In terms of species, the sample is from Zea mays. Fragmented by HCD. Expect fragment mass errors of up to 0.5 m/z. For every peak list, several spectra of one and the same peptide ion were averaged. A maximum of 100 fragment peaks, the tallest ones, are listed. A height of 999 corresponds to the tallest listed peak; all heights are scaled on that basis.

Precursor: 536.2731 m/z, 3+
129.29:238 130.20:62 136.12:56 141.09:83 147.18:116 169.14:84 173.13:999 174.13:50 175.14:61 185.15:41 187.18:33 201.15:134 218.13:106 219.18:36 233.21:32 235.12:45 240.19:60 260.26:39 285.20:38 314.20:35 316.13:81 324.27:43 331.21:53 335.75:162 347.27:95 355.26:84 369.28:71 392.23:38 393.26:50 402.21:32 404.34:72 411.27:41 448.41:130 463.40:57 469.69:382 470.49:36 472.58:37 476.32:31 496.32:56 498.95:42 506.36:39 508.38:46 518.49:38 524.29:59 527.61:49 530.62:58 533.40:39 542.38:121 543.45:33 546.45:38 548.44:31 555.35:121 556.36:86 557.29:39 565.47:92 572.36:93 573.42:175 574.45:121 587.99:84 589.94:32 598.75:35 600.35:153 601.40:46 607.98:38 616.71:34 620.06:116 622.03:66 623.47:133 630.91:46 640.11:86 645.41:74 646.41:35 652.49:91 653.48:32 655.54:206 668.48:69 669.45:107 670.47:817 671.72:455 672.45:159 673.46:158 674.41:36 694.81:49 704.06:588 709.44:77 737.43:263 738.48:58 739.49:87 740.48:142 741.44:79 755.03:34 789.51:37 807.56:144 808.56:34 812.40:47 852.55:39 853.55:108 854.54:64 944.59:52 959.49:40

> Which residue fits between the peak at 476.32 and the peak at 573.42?
They sit 97.10 apart, and that matches proline (P) (residue mass 97.05).

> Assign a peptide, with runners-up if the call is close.
SIPAM[Oxidation]FHHPPESLK (firm)

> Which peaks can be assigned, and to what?
a2 173.13, y6 670.47, y12++ 704.06, b8++ or y12+++ 469.69, y11++ 655.54, y5 573.42, y6++ 335.75, y7 807.56, b2 201.15, y5-H2O 555.35, y1 147.18, y10++ 620.06, y3 347.27, y6-H2O 652.49, b6-H2O 645.41, y7++ 404.34, b4 369.28, y8 944.59, b11++ 630.91, y2 260.26, y9++ 546.45, b6-H2O isotope 646.41, y7 isotope 808.56, y4 476.32

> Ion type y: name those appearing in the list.
y1, y2, y3, y4, y5, y6, y7, y8, y9, y10, y11 and y12.

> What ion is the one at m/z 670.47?
For m/z 670.47, the assignment is y6: the last 6 residues (PPESLK), charge 1+.

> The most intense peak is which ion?
The identity of the m/z 173.13 peak is a2: the first 2 residues (SI), charge 1+, minus CO.